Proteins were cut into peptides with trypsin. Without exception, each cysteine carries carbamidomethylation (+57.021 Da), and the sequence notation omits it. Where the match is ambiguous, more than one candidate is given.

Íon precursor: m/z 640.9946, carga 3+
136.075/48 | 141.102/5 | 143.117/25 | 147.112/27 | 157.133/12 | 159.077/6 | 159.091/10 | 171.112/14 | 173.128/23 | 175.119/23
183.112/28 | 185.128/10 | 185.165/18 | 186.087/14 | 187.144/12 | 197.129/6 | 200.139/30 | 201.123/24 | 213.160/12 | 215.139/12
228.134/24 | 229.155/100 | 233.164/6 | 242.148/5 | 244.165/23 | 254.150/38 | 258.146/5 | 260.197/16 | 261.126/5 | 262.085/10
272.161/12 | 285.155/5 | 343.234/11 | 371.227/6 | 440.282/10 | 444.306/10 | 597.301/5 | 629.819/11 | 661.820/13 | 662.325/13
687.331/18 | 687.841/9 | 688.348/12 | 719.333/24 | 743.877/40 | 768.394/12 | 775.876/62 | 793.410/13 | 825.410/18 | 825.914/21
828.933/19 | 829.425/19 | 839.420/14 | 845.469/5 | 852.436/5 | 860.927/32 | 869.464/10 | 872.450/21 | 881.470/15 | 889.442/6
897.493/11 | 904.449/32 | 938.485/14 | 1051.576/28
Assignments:
ion	m/z
y1 +R	175.119
y3 +LR	444.306
y10++	597.301
y11++ +E	661.820
y12++ +D	719.333
y13++ +I	775.876
y14++ +V	825.410
y15++ +A	860.927
y16++ +S	904.449
b2 +IS	201.123
b3 +A	272.161
b4 +V	371.227
b8	829.425
y11-CH4SO++	629.819
y12-CH4SO++	687.331
y13-CH4SO++	743.877
y14-CH4SO++	793.410
y15-CH4SO++	828.933
y16-CH4SO++	872.450
b2-H2O	183.112
b3-H2O	254.150
a2	173.128
a3	244.165
a4	343.234
int. SAV	258.146
y11++ isotope	662.325
y14++ isotope	825.914
Proposed peptide: ISAVIDETM[Oxidation]TVEGDLRR
Confidence in the match: 0.50
Other candidates: LSAVIDETM[Oxidation]TVEGDLRR, probability 0.50
Leucine and isoleucine cannot be told apart here.
Measured neutral mass: 1919.962 Da